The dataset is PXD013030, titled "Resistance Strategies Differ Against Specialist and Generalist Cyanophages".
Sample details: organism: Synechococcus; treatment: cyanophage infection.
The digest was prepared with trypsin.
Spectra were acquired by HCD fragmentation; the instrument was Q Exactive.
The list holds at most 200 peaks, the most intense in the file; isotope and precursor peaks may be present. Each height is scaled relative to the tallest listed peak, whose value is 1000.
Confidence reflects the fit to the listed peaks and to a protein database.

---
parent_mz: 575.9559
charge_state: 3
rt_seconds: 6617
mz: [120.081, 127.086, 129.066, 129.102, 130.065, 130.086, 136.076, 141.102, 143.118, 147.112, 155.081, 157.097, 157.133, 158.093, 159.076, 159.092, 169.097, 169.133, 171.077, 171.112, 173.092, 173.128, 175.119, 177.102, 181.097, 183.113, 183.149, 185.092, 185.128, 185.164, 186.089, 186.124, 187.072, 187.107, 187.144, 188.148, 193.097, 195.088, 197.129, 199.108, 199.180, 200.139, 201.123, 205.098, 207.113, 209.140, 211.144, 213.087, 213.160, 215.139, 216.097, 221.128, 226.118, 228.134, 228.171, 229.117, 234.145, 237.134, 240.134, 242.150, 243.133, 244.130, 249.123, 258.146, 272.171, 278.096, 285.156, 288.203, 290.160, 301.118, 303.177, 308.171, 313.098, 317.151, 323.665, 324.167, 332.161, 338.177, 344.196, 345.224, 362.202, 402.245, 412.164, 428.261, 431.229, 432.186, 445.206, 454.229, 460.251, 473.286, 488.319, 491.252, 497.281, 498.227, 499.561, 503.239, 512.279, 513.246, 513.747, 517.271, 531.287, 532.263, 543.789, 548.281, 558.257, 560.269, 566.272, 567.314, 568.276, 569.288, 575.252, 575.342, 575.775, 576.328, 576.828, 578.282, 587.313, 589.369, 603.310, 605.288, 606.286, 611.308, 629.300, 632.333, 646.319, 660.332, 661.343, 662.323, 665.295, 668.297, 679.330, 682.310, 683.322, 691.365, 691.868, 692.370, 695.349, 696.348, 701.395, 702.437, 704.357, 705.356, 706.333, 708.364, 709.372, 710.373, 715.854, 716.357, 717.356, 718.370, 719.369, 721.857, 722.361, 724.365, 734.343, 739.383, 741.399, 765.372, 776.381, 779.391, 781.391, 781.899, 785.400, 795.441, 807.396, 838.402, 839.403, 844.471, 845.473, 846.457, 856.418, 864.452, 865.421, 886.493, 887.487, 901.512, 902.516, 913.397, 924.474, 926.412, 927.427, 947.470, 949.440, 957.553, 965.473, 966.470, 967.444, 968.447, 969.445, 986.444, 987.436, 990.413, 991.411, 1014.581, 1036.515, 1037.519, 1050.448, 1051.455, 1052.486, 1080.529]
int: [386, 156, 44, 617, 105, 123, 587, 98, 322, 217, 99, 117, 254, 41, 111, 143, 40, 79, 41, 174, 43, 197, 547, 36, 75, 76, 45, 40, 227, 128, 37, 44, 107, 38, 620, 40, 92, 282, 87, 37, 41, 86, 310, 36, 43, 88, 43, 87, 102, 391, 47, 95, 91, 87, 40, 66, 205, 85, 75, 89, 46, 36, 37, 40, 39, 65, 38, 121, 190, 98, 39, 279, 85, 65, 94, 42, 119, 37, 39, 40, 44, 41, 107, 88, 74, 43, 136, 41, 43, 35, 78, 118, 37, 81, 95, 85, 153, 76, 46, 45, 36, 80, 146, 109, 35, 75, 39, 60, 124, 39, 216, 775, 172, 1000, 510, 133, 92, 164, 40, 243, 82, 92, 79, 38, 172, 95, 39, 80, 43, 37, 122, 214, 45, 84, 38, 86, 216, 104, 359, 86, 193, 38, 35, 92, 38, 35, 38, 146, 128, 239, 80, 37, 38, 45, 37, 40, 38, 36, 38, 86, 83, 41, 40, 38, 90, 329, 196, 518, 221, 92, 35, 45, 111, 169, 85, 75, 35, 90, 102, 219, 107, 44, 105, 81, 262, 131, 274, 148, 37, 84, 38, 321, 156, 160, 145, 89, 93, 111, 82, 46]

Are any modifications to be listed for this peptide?
Modified: yes (oxidation on M6).

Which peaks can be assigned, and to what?
y1 +K = 147.112; y2 +S = 234.145; y3 2+ +Y = 199.108; y4 +G = 454.229; y5 +N = 568.276; y6 +N = 682.310; y7 +V = 781.391; y8 +G = 838.402; y9 +E = 967.444; y10 +I = 1080.529; b2 +TL = 215.139; b6 = 646.319; y1-H2O = 129.102; y1-NH3 = 130.086; y6-NH3 = 665.295; y9-H2O = 949.440; y10-NH3 2+ = 532.263; y11-H2O 2+ = 605.288; b2-H2O = 197.129; b6-NH3 = 629.300; b7-H2O = 741.399; a2 = 187.144; internal VAN = 285.156; imm(Y) = 136.076; a2 isotope = 188.148; y8 isotope = 839.403; y9 isotope = 968.447; y9 2nd isotope = 969.445

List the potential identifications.
TLVANM[Oxidation]IEGVNNGYSK (prob. 99%)

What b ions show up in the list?
b2 and b6.

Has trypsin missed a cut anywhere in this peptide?
There are none.

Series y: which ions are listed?
y1, y2, y3, y4, y5, y6, y7, y8, y9 and y10.